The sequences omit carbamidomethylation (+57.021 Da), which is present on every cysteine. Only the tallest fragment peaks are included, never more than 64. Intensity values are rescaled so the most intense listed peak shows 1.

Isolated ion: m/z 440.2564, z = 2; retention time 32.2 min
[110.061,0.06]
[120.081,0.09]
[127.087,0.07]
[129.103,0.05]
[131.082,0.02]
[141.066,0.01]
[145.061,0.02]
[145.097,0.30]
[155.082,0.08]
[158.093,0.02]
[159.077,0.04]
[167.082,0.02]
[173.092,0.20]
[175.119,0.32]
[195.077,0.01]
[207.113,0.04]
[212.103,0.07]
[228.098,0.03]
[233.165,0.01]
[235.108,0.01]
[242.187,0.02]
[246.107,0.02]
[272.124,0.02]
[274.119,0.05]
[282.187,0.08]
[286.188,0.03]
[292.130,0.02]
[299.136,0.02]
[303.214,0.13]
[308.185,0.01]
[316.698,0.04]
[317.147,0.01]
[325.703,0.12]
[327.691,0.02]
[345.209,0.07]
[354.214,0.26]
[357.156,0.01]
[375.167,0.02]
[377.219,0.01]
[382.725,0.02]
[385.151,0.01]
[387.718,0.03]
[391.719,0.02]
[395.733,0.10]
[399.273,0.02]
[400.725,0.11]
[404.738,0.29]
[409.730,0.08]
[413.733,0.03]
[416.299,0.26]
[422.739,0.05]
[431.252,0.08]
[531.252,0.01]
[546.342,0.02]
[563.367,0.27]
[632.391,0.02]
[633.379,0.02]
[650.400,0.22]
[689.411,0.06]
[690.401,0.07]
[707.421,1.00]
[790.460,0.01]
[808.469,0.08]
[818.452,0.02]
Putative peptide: ATGSFLKR
Confidence: near certain, 99%
Other contenders: nothing close
PTMs: none | Mass error: +1.0 ppm | Intensity explained: 87% | Bond coverage: 7 of 7
Interpreted peaks:
707.421,y6
175.119,y1
145.097,a2
404.738,y7^2
563.367,y4
416.299,y3
354.214,y6^2
650.400,y5
173.092,b2
303.214,y2
325.703,y5^2
395.733,y7-18^2
120.081,imm F
155.082,b2-18
282.187,y4^2
431.252,p-18^2
808.469,y7
212.103,b3-18
690.401,y6-17
345.209,y6-18^2
689.411,y6-18
274.119,internal GSF-18
159.077,internal TG
207.113,internal SF-28
316.698,y5-18^2
286.188,y2-17
228.098,internal TGS-18
292.130,internal GSF
399.273,y3-17
242.187,internal LK
246.107,internal TGS
299.136,b4-18
131.082,internal TG-28
546.342,y4-17
145.061,internal GS
158.093,y1-17
632.391,y5-18
633.379,y5-17
235.108,internal SF
790.460,y7-18
317.147,b4
141.066,internal TG-18

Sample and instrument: organism=Homo sapiens. Method used for fragmentation: HCD.